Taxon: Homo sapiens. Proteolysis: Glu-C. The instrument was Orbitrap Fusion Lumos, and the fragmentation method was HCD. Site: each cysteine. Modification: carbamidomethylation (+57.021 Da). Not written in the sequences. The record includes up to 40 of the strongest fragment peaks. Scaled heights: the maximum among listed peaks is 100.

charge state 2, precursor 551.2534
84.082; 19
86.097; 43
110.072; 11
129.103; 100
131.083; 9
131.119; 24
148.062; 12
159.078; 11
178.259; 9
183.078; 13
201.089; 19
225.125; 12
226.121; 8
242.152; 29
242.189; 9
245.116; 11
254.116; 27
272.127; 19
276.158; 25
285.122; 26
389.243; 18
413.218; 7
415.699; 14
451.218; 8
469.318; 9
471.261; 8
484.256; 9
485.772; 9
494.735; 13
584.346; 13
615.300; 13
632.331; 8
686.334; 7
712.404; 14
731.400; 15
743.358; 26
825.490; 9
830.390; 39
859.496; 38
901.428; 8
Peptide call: [Acetyl]-ASASGAMAKHE
Chance of being right: 99%
Modified residues: acetylation on the N-terminus; Chemical formula: C44H72N14O17S; Precursor mass error: +0.2 ppm; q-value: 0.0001; Protein match: Vesicle-associated membrane protein-associated protein A (VAPA, Q9P0L0); Taxon: Homo sapiens; Precursor neutral mass: 1100.492 Da
Explained peaks:
84.082; 19 immonium K-NH3
86.097; 43 ?
110.072; 11 immonium H
129.103; 100 ?
131.083; 9 ?
131.119; 24 ?
148.062; 12 y1
159.078; 11 ?
178.259; 9 ?
183.078; 13 b2-H2O
201.089; 19 b2
225.125; 12 ?
226.121; 8 ?
242.152; 29 ?
242.189; 9 ?
245.116; 11 ?
254.116; 27 b3-H2O
272.127; 19 b3
276.158; 25 ?
285.122; 26 y2
389.243; 18 ?
413.218; 7 y3
415.699; 14 y8^2+
451.218; 8 y9^2+
469.318; 9 ?
471.261; 8 ?
484.256; 9 y4
485.772; 9 ?
494.735; 13 y10^2+
584.346; 13 ?
615.300; 13 y5
632.331; 8 ?
686.334; 7 y6
712.404; 14 ?
731.400; 15 ?
743.358; 26 y7
825.490; 9 ?
830.390; 39 y8
859.496; 38 ?
901.428; 8 y9